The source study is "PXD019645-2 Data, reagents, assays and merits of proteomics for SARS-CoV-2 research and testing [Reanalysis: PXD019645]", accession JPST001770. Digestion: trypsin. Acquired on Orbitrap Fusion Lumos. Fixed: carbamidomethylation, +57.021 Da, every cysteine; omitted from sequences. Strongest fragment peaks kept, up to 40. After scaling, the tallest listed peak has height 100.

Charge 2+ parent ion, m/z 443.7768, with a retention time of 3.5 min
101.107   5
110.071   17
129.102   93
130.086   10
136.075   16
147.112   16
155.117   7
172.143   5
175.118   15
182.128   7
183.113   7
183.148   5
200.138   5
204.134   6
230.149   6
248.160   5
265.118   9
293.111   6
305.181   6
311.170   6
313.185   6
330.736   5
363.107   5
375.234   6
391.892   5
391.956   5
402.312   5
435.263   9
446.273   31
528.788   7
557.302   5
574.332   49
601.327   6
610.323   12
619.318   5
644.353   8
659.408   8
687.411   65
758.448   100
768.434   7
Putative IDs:
* KAIQASIR | very strong
Modifications: none | Monoisotopic mass: 885.5396 Da | Mass error: -0.6 ppm | Matched intensity: 52% | Cleavages seen: 6 of 7 | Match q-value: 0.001
Identified fragments:
  175.12 y1
  375.23 y3
  446.27 y4
  574.33 y5
  687.41 y6
  758.45 y7
  200.14 b2
  557.30 y5-NH3
  182.13 b2-H2O
  183.11 b2-NH3
  101.11 a1
  172.14 a2
  435.26 parent-NH3(2+)
  313.19 internal AIQ